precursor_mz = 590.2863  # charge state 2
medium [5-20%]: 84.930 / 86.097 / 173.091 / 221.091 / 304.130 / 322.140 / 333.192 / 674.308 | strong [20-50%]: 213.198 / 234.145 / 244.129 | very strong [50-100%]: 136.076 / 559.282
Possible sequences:
- YGTAIDPESAR: 0.99
Formula: C50H78N14O19
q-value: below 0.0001
Measured neutral mass: 1178.558 Da
Order not fixed by the main ion series: Y1-G2, A4-I5, P7-E8, S9-R11
Peak labels: [(333.192, "y3"), (559.282, "y5"), (674.308, "y6"), (221.091, "b2"), (322.140, "b3"), (304.130, "b3-H2O"), (173.091, "internal TA"), (86.097, "imm(L/I)"), (136.076, "imm(Y)")]

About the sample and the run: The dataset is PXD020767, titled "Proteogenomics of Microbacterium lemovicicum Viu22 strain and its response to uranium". This sample is of Microbacterium sp. LEw-1055 origin. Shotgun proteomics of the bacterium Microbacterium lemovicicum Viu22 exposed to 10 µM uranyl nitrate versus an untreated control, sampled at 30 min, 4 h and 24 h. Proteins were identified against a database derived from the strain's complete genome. Recorded for this sample: strain: Viu22. The proteins underwent trypsin digestion. Instrument used: Q Exactive HF.